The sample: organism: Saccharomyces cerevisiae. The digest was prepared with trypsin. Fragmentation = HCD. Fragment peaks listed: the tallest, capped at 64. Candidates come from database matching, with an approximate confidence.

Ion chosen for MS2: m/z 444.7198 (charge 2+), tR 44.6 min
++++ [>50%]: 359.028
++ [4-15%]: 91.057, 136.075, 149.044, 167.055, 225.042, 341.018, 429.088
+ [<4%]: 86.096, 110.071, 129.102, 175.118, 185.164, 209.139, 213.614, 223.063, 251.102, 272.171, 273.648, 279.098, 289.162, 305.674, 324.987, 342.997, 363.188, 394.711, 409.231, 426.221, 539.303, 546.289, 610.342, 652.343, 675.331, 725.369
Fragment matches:
- 175.118: y1 +R
- 289.162: y2 +N
- 426.221: y3 +H
- 539.303: y4 +L
- 610.342: y5 +A
- 305.674: y5++
- 725.369: y6 +D
- 363.188: y6++
- 279.098: b2 +YD
- 251.102: a2
- 86.096: L/I immonium
- 110.071: H immonium
- 136.075: Y immonium
Candidate: YDALHNR 90%
Modifications: none
Elemental formula: C38H57N13O12
Theoretical neutral mass: 887.4250 Da
Mass error: +0.1 ppm
Intensity explained: 14%
Bonds covered: 6 of 6
Residues the ladder does not order: none